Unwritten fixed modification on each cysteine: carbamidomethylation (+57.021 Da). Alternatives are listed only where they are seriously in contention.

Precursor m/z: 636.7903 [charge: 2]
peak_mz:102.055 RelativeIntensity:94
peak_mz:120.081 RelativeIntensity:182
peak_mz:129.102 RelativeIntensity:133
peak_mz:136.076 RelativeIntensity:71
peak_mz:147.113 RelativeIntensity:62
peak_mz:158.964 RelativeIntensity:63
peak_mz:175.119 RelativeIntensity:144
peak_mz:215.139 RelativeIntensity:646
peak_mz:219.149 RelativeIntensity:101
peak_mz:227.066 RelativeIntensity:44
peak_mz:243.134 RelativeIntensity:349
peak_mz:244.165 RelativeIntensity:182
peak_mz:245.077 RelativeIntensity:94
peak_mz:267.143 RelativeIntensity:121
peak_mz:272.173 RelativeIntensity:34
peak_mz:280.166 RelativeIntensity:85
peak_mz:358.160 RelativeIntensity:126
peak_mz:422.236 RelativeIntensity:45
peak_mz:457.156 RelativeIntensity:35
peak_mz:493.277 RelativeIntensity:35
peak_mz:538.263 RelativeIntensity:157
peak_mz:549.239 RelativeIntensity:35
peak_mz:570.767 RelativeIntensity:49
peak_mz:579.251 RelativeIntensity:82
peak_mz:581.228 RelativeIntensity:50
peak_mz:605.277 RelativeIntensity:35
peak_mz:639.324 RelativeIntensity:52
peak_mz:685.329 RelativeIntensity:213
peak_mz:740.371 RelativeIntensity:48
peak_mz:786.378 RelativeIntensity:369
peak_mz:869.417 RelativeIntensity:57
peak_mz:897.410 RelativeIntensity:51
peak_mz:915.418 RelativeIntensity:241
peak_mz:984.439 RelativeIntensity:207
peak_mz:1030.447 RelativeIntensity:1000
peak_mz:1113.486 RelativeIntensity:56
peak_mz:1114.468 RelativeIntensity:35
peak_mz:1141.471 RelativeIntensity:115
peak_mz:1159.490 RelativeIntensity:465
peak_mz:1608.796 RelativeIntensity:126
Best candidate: IEDETFS(+27.99)TFR (uncertain, 50%) / IEDETFST(+27.99)FR (uncertain, 40%)
Protein's organism: Candidatus Nitrosocaldus
Assigned peaks (top candidate):
| m/z | ion |
|---|---|
| 175.119 | y1 +R |
| 538.263 | y4 +S(+27.99)TF |
| 685.329 | y5 +F |
| 786.378 | y6 +T |
| 915.418 | y7 +E |
| 1030.447 | y8 +D |
| 1159.490 | y9 +E |
| 243.134 | b2 +IE |
| 358.160 | b3 +D |
| 897.410 | y7-H2O |
| 1141.471 | y9-H2O |
| 215.139 | a2 |
| 227.066 | internal ED-H2O |
| 245.077 | internal ED |
| 102.055 | imm E |
| 120.081 | imm F |

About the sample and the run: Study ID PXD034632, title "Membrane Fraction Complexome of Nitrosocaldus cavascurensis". Sample source (organism): Candidatus Nitrosocaldus cavascurensis. Experimental condition: material: cell membrane fraction; medium: freshwater medium with 1 mM ammonium chloride and 1 mM pyruvate; setting: bioreactor batch culture at 68 °C, pH 7.0; extract: n-dodecyl-beta-D-maltoside solubilized membrane proteins, blue-native PAGE gel bands. Peptides were generated by digestion with trypsin. MS used: Q Exactive HF. Multiply charged fragments may be listed at their singly charged m/z, since the data were charge-deconvoluted.